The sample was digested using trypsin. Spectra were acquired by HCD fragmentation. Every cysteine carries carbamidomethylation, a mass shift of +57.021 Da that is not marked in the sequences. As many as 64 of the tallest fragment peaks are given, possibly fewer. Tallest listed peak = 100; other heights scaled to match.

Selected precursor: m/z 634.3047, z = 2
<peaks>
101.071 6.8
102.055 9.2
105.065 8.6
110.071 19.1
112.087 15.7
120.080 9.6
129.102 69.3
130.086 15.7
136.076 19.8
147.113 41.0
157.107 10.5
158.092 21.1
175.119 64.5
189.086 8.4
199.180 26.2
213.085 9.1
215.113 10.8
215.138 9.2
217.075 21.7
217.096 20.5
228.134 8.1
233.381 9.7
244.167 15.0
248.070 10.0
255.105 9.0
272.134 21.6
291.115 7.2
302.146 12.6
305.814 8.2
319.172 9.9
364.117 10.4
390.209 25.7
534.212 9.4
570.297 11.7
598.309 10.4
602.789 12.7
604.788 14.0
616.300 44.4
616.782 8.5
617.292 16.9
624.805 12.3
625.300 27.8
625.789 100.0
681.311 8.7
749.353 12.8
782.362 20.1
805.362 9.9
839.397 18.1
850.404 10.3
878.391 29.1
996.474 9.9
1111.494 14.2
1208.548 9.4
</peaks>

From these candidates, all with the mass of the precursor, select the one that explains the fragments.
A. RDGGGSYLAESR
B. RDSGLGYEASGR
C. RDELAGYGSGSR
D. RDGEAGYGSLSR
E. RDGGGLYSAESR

Best fit: B
Matches (b and y ions) = 4 for A, 8 for B, 5 for C, 4 for D and 4 for E.

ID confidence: 99%
Peak annotations:
175.119 → y1
319.172 → y3
390.209 → y4
996.474 → y10
1111.494 → y11
272.134 → b2
749.353 → b7
878.391 → b8
157.107 → y1-18
158.092 → y1-17
215.113 → y2-17
302.146 → y3-17
255.105 → b2-17
850.404 → a8
625.300 → prec-18^2
625.789 → prec-17^2
228.134 → GLG internal
102.055 → immonium E
112.087 → immonium R-17
136.076 → immonium Y